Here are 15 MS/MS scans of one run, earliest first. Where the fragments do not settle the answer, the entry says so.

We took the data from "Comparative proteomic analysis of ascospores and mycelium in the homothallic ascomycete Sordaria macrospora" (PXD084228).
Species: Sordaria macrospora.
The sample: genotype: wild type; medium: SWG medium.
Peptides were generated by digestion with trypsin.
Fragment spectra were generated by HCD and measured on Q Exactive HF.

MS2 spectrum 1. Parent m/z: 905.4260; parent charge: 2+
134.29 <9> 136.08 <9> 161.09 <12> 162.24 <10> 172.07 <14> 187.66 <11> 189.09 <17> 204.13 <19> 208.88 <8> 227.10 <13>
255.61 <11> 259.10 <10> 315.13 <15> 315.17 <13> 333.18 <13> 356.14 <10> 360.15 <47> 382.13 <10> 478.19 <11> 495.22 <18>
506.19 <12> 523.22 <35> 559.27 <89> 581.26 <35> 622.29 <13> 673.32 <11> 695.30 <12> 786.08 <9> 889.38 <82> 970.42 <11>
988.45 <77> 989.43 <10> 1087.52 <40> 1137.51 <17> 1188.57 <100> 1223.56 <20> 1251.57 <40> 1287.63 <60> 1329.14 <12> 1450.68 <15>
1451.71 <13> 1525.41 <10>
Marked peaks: none
Ranking: unknown

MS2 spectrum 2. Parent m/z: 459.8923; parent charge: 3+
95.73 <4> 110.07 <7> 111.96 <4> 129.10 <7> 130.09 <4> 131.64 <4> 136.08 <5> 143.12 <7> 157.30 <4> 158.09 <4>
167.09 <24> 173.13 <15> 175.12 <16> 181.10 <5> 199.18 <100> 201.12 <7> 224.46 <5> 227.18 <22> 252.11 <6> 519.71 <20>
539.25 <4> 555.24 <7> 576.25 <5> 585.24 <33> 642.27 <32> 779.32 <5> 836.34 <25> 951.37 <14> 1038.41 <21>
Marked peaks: 175.12 = y1, 585.24 = y4, 779.32 = y5, 836.34 = y6, 951.37 = y7, 1038.41 = y8, 519.71 = y8^2+, 576.25 = y9^2+, 227.18 = b2, 158.09 = y1-NH3, 199.18 = a2, 173.13 = int(LS-CO), 201.12 = int(LS), 252.11 = int(GH[Carbamidomethyl]), 110.07 = imm. H, 136.08 = imm. Y
Ranking:
- LLLSDGH[Carbamidomethyl]SC[Carbamidomethyl]YR 0.60

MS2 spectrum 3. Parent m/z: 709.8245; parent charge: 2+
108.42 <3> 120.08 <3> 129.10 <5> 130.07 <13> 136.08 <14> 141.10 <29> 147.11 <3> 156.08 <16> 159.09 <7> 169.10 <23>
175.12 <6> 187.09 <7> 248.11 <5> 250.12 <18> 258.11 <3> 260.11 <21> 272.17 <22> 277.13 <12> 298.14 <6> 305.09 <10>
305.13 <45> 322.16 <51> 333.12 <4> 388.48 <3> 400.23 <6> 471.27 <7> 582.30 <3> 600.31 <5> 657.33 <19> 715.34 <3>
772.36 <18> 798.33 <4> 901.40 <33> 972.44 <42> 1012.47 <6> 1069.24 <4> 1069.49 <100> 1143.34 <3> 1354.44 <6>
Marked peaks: 175.12 = y1, 272.17 = y2, 400.23 = y3, 471.27 = y4, 600.31 = y5, 772.36 = y6, 901.40 = y7, 972.44 = y8, 1069.49 = y9, 582.30 = y5-H2O, 322.16 = a2, 141.10 = int(PA-CO), 169.10 = int(PA), 298.14 = int(PAE), 136.08 = imm. Y, 159.09 = imm. W
Ranking:
- WYPAED[Carbamidomethyl]EAQPR 0.55
- WYPAE[Carbamidomethyl]DEAQPR 0.10
- WYPAEDE[Carbamidomethyl]AQPR 0.05

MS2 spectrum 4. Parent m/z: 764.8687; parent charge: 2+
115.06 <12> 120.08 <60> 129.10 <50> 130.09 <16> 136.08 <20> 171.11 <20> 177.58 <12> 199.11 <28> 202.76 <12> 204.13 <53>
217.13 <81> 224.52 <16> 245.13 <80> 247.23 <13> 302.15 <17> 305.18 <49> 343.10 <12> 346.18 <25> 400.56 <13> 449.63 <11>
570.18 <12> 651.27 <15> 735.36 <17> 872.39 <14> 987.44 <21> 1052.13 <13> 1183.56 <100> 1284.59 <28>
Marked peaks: 204.13 = y2, 305.18 = y3, 735.36 = y7, 987.44 = y9, 1183.56 = y11, 245.13 = b2, 346.18 = b3, 129.10 = y1-H2O, 130.09 = y1-NH3, 217.13 = a2, 171.11 = int(PT-CO), 199.11 = int(PT), 120.08 = imm. F
Ranking:
- FPTPVS[Formyl]HSDDLTGK 0.35

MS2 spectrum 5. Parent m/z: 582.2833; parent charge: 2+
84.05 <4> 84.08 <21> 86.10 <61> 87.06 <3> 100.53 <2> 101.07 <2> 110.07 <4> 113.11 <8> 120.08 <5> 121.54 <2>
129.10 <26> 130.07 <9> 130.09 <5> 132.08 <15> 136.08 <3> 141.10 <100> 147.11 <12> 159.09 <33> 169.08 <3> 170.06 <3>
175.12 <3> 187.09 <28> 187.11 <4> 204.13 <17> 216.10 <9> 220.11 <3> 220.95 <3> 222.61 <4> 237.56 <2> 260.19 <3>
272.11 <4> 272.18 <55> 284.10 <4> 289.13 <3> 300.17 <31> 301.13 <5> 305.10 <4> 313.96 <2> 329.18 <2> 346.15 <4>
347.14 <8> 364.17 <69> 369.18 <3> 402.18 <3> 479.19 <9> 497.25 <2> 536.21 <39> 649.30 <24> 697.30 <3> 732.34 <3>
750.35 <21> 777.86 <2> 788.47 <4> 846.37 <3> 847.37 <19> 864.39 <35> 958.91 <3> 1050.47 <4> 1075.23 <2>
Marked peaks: 204.13 = y1, 364.17 = y2, 479.19 = y3, 536.21 = y4, 649.30 = y5, 750.35 = y6, 864.39 = y7, 1050.47 = y8, 300.17 = b2, 187.11 = y1-NH3, 346.15 = y2-H2O, 347.14 = y2-NH3, 732.34 = y6-H2O, 846.37 = y7-H2O, 847.37 = y7-NH3, 497.25 = b4-H2O, 272.18 = a2, 216.10 = int(NT), 301.13 = int(WN), 402.18 = int(WNT), 86.10 = imm. L/I, 87.06 = imm. N, 159.09 = imm. W
Ranking:
- LWNTLGDC[Carbamidomethyl]K[Carbamidomethyl] 0.65
- LWNTLGD[Carbamidomethyl]C[Carbamidomethyl]K 0.10

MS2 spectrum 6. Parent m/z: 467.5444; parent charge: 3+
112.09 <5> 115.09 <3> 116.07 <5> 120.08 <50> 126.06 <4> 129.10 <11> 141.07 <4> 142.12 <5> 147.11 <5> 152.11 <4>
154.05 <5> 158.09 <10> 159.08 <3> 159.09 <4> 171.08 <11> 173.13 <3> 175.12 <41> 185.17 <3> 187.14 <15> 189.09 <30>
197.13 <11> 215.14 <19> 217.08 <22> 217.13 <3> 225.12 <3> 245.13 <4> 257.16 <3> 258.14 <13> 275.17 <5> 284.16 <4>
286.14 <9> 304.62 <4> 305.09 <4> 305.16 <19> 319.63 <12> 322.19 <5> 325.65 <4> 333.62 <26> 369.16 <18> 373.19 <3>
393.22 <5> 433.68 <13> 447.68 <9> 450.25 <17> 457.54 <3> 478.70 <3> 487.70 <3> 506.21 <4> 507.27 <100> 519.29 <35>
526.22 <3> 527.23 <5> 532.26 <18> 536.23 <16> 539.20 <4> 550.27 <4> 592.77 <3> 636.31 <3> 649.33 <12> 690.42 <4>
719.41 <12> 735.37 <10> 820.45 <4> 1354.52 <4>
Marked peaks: none
Ranking: no peptide assigned

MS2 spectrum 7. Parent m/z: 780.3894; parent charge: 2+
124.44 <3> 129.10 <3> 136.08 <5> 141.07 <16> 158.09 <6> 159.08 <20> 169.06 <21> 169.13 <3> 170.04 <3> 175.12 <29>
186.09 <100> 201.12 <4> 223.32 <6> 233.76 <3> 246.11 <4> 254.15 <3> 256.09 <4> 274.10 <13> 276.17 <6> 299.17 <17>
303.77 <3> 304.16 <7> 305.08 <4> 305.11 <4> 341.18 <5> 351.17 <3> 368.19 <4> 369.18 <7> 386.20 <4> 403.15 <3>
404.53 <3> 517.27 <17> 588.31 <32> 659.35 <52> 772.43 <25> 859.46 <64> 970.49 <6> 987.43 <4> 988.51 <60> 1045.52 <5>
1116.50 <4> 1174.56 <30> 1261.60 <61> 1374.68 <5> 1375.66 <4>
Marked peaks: 175.12 = y1, 304.16 = y2, 517.27 = y4, 588.31 = y5, 659.35 = y6, 772.43 = y7, 859.46 = y8, 988.51 = y9, 1174.56 = y10, 1261.60 = y11, 1374.68 = y12, 186.09 = b2, 299.17 = b3, 386.20 = b4, 970.49 = y9-H2O, 169.06 = b2-NH3, 368.19 = b4-H2O, 369.18 = b4-NH3, 158.09 = a2, 201.12 = int(LS), 246.11 = int(SE[Carbamidomethyl]-CO), 256.09 = int(SE[Carbamidomethyl]-H2O), 274.10 = int(SE[Carbamidomethyl]), 403.15 = int(SE[Carbamidomethyl]E)
Ranking:
- ANLSE[Carbamidomethyl]ESLAANVER 0.75

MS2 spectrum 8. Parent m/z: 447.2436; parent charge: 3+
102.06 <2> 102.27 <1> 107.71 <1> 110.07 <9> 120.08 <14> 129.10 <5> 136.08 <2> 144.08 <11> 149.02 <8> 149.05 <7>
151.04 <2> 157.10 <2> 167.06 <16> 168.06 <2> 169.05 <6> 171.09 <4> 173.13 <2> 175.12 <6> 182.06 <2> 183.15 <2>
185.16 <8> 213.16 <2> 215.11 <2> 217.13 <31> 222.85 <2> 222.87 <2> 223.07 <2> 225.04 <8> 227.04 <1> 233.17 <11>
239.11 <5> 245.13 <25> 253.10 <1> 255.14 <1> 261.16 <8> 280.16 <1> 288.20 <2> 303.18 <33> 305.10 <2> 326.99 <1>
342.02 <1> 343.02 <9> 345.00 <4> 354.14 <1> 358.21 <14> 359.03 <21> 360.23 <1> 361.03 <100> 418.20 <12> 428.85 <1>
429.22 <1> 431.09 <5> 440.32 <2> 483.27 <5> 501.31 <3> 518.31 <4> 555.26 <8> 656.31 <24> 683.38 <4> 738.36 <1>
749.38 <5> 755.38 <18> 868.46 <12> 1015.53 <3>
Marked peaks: 175.12 = y1, 418.20 = y3, 555.26 = y4, 656.31 = y5, 755.38 = y6, 868.46 = y7, 1015.53 = y8, 738.36 = y6-NH3, 358.21 = int(IPF), 360.23 = int(FLV), 110.07 = imm. H, 120.08 = imm. F
Ranking:
- GGIPFLVTHD[Carbamidomethyl]AR 0.30

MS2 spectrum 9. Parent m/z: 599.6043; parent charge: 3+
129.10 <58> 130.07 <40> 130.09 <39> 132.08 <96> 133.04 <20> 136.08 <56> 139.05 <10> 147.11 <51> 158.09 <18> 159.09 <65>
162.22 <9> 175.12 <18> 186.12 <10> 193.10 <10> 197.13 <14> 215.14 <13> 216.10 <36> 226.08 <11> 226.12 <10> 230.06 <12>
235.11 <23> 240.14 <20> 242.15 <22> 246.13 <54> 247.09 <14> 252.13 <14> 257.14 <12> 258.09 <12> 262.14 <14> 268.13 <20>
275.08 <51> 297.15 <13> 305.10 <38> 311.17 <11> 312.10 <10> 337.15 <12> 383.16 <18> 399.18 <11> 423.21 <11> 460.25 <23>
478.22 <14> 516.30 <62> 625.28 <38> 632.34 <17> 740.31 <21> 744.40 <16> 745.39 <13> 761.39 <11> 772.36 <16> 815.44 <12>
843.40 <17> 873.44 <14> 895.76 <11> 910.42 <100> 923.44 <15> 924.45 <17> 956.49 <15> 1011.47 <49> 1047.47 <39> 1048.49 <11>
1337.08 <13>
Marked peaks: 147.11 = y1, 262.14 = y2, 478.22 = y4, 625.28 = y5, 740.31 = y6, 910.42 = y8, 1047.47 = y9, 275.08 = b2, 129.10 = y1-H2O, 130.09 = y1-NH3, 247.09 = a2, 133.04 = imm. C(cam)
Ranking:
- NC[Carbamidomethyl]LTNFHGLDFTS[Formyl]DK 0.70
- NC[Carbamidomethyl]LTNFHGLDFT[Formyl]SDK 0.20

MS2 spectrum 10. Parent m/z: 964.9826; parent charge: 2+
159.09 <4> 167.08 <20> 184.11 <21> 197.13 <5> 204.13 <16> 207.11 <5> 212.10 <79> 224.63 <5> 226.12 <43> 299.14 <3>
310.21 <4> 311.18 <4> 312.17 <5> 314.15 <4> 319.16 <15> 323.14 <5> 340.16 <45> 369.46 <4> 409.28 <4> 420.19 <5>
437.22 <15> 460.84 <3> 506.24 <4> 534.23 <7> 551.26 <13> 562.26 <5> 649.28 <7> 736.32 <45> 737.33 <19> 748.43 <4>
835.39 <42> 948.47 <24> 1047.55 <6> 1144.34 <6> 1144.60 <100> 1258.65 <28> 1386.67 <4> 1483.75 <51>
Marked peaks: 319.16 = y2, 562.26 = y4, 736.32 = y6, 835.39 = y7, 948.47 = y8, 1047.55 = y9, 1144.60 = y10, 1258.65 = y11, 1483.75 = y13, 314.15 = b3-H2O, 207.11 = a2, 184.11 = int(PN-CO), 197.13 = int(PV), 212.10 = int(PN), 226.12 = int(PQ), 310.21 = int(PVI), 340.16 = int(NPQ), 437.22 = int(PNPQ), 551.26 = int(PNPQN), 159.09 = imm. W
Ranking:
- FSPNPQNPVIVSSGWD[Carbamidomethyl]K 0.50
- FSPNPQNPVIVSSGWDK[Carbamidomethyl] 0.25

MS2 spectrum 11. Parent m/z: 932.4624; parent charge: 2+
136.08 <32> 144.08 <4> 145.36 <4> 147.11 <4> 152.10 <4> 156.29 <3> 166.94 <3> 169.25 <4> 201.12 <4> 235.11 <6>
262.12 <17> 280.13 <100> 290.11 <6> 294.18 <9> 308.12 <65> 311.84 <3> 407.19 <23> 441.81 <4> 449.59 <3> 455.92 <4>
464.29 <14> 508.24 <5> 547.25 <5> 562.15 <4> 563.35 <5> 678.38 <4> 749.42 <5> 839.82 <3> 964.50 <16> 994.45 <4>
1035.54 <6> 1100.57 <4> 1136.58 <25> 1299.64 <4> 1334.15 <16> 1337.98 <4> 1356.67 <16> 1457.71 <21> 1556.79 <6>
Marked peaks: 147.11 = y1, 294.18 = y2, 464.29 = y4, 563.35 = y5, 678.38 = y6, 749.42 = y7, 964.50 = y9, 1035.54 = y10, 1136.58 = y11, 1299.64 = y12, 1356.67 = y13, 1457.71 = y14, 1556.79 = y15, 308.12 = b2, 407.19 = b3, 508.24 = b4, 290.11 = b2-H2O, 547.25 = b5-H2O, 280.13 = a2, 201.12 = int(VT), 136.08 = imm. Y
Ranking:
- [Carbamidomethyl]-SYVTGYTASQADVAVFK 0.70

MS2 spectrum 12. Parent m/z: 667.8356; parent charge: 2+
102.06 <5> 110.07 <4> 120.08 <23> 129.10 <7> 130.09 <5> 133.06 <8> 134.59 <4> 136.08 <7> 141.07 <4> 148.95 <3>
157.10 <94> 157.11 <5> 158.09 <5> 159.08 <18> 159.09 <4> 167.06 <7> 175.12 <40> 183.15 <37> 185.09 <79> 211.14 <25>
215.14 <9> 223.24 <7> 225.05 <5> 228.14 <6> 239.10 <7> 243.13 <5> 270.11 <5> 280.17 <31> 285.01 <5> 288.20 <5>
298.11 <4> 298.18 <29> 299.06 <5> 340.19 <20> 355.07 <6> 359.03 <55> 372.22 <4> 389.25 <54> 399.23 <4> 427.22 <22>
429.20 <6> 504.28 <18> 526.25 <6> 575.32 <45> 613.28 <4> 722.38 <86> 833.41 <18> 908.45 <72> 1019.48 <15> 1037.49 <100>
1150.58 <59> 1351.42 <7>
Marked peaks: 175.12 = y1, 288.20 = y2, 389.25 = y3, 504.28 = y4, 575.32 = y5, 722.38 = y6, 908.45 = y7, 1037.49 = y8, 1150.58 = y9, 185.09 = b2, 298.18 = b3, 427.22 = b4, 613.28 = b5, 158.09 = y1-NH3, 372.22 = y3-NH3, 1019.48 = y8-H2O, 280.17 = b3-H2O, 157.10 = a2, 399.23 = a4, 183.15 = int(PL-CO), 211.14 = int(PL), 215.14 = int(TL), 340.19 = int(PLE), 526.25 = int(PLEE[Carbamidomethyl]), 102.06 = imm. E, 120.08 = imm. F
Ranking:
- SPLEE[Carbamidomethyl]FADTLR 0.90
Modifications: carbamidomethylation on E5; Formula: C58H91N15O21; Mass error: +3.9 ppm; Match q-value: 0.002

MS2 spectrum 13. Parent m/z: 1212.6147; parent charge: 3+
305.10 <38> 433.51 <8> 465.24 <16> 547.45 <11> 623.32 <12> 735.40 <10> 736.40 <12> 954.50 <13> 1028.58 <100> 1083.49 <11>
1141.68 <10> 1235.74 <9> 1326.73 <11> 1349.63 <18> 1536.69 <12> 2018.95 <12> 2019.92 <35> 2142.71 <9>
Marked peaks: 735.40 = y6, 1028.58 = y9, 1141.68 = y10, 1326.73 = y12, 954.50 = b9, 2018.95 = b21-H2O, 465.24 = int(PPQAA), 736.40 = y6 13C
Ranking:
- LFQTPPQAAPTTTPEAGAADAAAEGQLPPVLYNPTK selected as M+2 0.45
- LFQTPPQAAPTTTPEAGAADAAAEGQ[Deamidated]LPPVLYNPTK selected as M+1 0.10

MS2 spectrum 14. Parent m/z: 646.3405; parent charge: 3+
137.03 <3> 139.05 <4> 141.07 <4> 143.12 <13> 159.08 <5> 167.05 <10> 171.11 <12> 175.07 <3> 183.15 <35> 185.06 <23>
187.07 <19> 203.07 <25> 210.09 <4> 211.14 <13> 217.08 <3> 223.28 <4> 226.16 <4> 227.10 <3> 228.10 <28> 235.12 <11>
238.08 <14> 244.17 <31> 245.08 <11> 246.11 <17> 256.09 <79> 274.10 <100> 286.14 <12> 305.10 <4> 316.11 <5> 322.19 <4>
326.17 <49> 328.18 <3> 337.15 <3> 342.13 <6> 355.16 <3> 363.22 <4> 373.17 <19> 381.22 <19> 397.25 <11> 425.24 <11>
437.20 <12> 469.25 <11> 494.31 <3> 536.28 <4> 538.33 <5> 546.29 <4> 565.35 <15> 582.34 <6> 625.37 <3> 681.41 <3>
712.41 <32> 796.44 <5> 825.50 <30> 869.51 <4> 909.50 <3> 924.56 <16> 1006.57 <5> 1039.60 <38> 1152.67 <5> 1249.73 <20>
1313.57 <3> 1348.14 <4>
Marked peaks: 244.17 = y2, 381.22 = y3, 494.31 = y4, 565.35 = y5, 712.41 = y6, 825.50 = y7, 924.56 = y8, 1039.60 = y9, 1152.67 = y10, 1249.73 = y11, 625.37 = y11^2+, 203.07 = b2, 274.10 = b3, 373.17 = b4, 226.16 = y2-H2O, 185.06 = b2-H2O, 256.09 = b3-H2O, 355.16 = b4-H2O, 175.07 = a2, 246.11 = a3, 141.07 = int(SA-H2O), 143.12 = int(AV-CO), 159.08 = int(SA), 171.11 = int(AV), 183.15 = int(PI-CO), 187.07 = int(AD), 211.14 = int(PI), 217.08 = int(DE-CO), 227.10 = int(EP), 235.12 = int(HP), 245.08 = int(DE), 286.14 = int(VAD), 316.11 = int(ADE), 322.19 = int(ALH), 326.17 = int(PID), 342.13 = int(DEP), 425.24 = int(PIDV), 469.25 = int(FALH), 538.33 = int(PIDVL)
Ranking:
- [Formyl]-SSAVADEPIDVLFALHPK 0.80

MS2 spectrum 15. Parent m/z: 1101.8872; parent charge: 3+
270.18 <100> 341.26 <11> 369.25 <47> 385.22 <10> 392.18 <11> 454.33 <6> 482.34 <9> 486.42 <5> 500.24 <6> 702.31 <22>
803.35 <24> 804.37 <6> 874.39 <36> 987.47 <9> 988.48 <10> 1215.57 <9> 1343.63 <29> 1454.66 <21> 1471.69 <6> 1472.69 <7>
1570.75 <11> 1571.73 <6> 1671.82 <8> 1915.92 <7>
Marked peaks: 385.22 = y3, 500.24 = y4, 702.31 = y6, 803.35 = y7, 874.39 = y8, 987.47 = y9, 1215.57 = y11, 1343.63 = y13, 1471.69 = y14, 1570.75 = y15, 1671.82 = y16, 270.18 = b3, 369.25 = b4, 482.34 = b5, 1454.66 = y14-NH3, 341.26 = a4, 454.33 = a5, 392.18 = int(IYD), 1472.69 = y14 13C
Ranking:
- GIVVIYDIFGYFDQTVQGADILATSDDHTK selected as M+2 0.90
Modifications: none; Formula: C150H225N35O49; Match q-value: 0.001